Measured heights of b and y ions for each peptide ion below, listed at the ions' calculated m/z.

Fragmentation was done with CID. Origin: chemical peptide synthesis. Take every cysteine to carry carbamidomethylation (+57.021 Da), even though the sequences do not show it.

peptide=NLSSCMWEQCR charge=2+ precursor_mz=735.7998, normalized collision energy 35
228.134 135 b2
315.166 49 b3
335.150 246 y2
402.198 41 b4
455.189 28 y6++
463.208 572 y3
535.204 52 y7++
562.229 89 b5
592.251 834 y4
622.236 680 y9++
678.778 382 y10++
693.269 318 b6
778.330 667 y5
879.349 277 b7
909.371 374 y6
1008.391 218 b8
1069.401 387 y7
1136.450 161 b9
1156.433 564 y8
1243.465 999 y9
1296.481 114 b10
1356.549 8 y10

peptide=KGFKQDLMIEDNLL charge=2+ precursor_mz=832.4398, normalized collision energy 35
245.186 9 y2
333.192 16 b3
359.229 42 y3
409.232 8 b7++
461.287 42 b4
474.256 19 y4
531.294 36 b9++
589.346 50 b5
603.298 60 y5
653.329 142 b11++
666.347 40 y11++
704.373 159 b6
710.350 399 b12++
716.383 123 y6
766.893 999 b13++
768.392 179 y13++
817.457 137 b7
847.423 19 y7
948.497 215 b8
960.507 64 y8
1061.581 301 b9
1075.534 26 y9
1190.624 118 b10
1203.593 12 y10
1305.651 86 b11
1331.688 10 y11
1419.694 31 b12
1478.756 2 y12
1535.777 34 y13

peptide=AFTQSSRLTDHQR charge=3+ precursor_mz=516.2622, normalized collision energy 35
175.119 7 y1
219.113 70 b2
220.622 39 y3++
278.135 9 y4++
303.178 21 y2
320.160 29 b3
328.659 7 y5++
385.201 7 y6++
389.696 10 b7++
440.236 116 y3
446.238 8 b8++
448.219 8 b4
463.252 21 y7++
496.762 26 b9++
550.284 233 y9++
554.275 8 b10++
555.263 45 y4
614.313 150 y10++
622.283 4 b6
622.805 16 b11++
656.311 96 y5
664.837 999 y11++
686.834 9 b12++
738.371 37 y12++
769.395 9 y6
778.384 7 b7
891.468 9 b8
925.496 1 y7
992.516 2 b9
1012.528 1 y8
1099.560 1 y9
1107.543 11 b10

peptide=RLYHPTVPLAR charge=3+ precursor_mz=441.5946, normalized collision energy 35
175.119 25 y1
180.124 1 y3++
217.132 1 b3++
228.650 71 y4++
246.156 7 y2
270.192 7 b2
278.184 8 y5++
285.661 52 b4++
328.708 3 y6++
334.187 7 b5++
359.240 17 y3
377.235 999 y7++
384.711 152 b6++
433.256 79 b3
434.245 42 b7++
445.764 1 y8++
456.293 555 y4
482.772 4 b8++
527.296 5 y9++
539.314 28 b9++
555.361 218 y5
570.315 883 b4
656.409 89 y6
667.367 33 b5
753.462 63 y7
768.415 1 b6
867.484 16 b7

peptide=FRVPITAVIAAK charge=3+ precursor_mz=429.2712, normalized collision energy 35
145.097 14 y3++
147.113 86 y1
202.126 14 b3++
218.150 70 y2
250.653 239 b4++
251.173 239 y5++
286.692 236 y6++
289.187 197 y3
304.177 24 b2
307.195 309 b5++
337.216 999 y7++
357.719 915 b6++
393.237 821 b7++
393.758 821 y8++
402.271 753 y4
403.245 309 b3
442.771 525 b8++
491.818 96 y10++
499.313 257 b9++
500.298 213 b4
501.340 650 y5
534.832 197 b10++
569.869 61 y11++
570.350 122 b11++
572.377 592 y6
613.382 555 b5
673.424 585 y7
714.430 158 b6
785.467 119 b7
786.508 41 y8
884.535 33 b8

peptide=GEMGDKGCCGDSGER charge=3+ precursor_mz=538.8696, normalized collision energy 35
175.119 5 y1
181.095 1 y3++
187.071 69 b2
224.611 3 y4++
282.125 2 y5++
304.162 5 y2
309.631 1 b6++
310.635 5 y6++
318.112 27 b3
338.142 3 b7++
361.183 20 y3
375.133 11 b4
390.651 28 y7++
418.157 16 b8++
448.215 49 y4
490.160 22 b5
498.173 45 b9++
499.177 29 y9++
526.683 162 b10++
563.224 49 y10++
563.242 49 y5
584.197 40 b11++
618.255 16 b6
620.263 98 y6
620.738 98 y11++
627.713 27 b12++
649.248 592 y12++
656.224 8 b13++
675.277 18 b7
714.769 999 y13++
720.745 18 b14++
779.290 2 y14++
780.294 24 y7
835.307 11 b8
940.325 1 y8
995.338 1 b9
997.346 2 y9
1052.359 1 b10
1125.441 1 y10
1167.386 1 b11

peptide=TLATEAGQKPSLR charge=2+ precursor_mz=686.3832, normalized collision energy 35
215.139 73 b2
286.176 60 b3
288.203 18 y2
375.235 21 y3
387.224 43 b4
393.235 26 y7++
428.754 103 y8++
472.288 999 y4
493.275 64 y9++
499.269 23 b10++
516.266 43 b5
543.799 368 y10++
579.317 918 y11++
587.304 65 b6
599.327 22 b12++
600.383 297 y5
635.859 88 y12++
644.325 114 b7
728.441 138 y6
772.384 100 b8
785.463 646 y7
856.500 652 y8
900.479 107 b9
985.543 248 y9
997.531 20 b10
1084.563 11 b11
1086.590 192 y10
1157.627 206 y11
1197.647 53 b12
1270.711 1 y12